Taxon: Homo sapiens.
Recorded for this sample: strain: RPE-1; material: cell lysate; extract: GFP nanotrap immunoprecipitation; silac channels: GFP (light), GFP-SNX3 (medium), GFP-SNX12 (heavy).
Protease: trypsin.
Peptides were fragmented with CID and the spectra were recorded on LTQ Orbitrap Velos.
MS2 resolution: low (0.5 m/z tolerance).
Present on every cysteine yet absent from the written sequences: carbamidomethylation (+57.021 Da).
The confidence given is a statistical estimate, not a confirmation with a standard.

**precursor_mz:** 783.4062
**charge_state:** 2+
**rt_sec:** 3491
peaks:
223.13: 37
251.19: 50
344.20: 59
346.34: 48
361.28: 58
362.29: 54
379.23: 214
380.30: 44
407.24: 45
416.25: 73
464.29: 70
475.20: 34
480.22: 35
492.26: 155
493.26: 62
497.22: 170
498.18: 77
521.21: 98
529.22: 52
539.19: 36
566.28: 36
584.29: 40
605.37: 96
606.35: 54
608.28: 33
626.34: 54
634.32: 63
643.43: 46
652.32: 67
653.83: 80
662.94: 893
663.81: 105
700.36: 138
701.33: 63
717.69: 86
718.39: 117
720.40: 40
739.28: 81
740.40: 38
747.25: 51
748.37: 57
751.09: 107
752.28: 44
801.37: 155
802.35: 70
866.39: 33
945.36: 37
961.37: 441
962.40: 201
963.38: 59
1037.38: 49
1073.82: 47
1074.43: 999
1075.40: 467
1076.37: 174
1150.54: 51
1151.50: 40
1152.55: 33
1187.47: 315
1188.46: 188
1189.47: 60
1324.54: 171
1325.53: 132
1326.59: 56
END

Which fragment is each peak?
361.28 b(3)-H2O
379.23 b(3)
380.30 b(3) isotope
416.25 y(3)
464.29 a(4)
475.20 b(4)-NH3
492.26 b(4)
493.26 b(4) isotope
529.22 y(4)
605.37 b(5)
626.34 y(5)-NH3
643.43 y(5)
653.83 y(11)-H2O++
662.94 y(11)++
700.36 y(6)
701.33 y(6) isotope
748.37 b(6)-NH3
801.37 y(7)
802.35 y(7) isotope
866.39 b(7)
961.37 y(8)
962.40 y(8) isotope
1037.38 b(9)
1074.43 y(9)
1075.40 y(9) isotope
1150.54 b(10)
1151.50 b(10) isotope
1187.47 y(10)
1188.46 y(10) isotope
1324.54 y(11)
1325.53 y(11) isotope

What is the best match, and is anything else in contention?
IQHILCTGNLCTK(+8)
Est. probability: 0.99